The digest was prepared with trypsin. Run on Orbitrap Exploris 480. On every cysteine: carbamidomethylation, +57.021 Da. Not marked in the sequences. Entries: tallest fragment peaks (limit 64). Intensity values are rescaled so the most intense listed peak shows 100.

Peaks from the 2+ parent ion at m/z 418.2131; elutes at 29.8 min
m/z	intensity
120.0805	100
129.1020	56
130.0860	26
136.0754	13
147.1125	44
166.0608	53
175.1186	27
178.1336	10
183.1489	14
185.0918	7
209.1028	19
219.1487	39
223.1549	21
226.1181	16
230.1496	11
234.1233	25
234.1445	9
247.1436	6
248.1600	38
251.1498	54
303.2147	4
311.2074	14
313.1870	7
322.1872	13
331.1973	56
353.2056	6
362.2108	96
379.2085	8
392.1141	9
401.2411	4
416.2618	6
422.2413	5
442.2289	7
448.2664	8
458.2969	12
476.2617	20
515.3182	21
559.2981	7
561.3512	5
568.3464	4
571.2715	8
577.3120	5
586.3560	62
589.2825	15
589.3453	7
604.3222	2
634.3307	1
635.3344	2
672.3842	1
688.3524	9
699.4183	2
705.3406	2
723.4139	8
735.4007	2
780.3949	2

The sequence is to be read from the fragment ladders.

The 2+ precursor at m/z 418.2131 corresponds to a neutral mass of 834.412 Da.

y ladder (C-terminus first), start = water + proton (19.018):
y1 147.1125: +128.0947 = K
y2 234.1445: +87.0320 = S
y3 331.1973: +97.0528 = P
y5 589.2825: +258.0852 = a gap consistent with E + E
y6 688.3524: +99.0699 = V
Mass difference, last y ion to MH+: 147.07 = F

So far the sequence reads FV[258.0852]PSK, with masses in place of the unread parts.

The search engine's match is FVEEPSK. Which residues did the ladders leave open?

258.0852 Da is EE, whose residues add up to 258.085.
Peptide mass: 834.412 Da (calculated).

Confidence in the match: 98%
Ions assigned: 120.0805: F immonium; 129.1020: y1-H2O; 331.1973: y3; 147.1125: y1; 219.1487: a2; 130.0860: y1-NH3; 589.2825: y5; 688.3524: y6; 234.1445: y2; 571.2715: y5-H2O; 313.1870: y3-H2O; 442.2289: y4-H2O; 247.1436: b2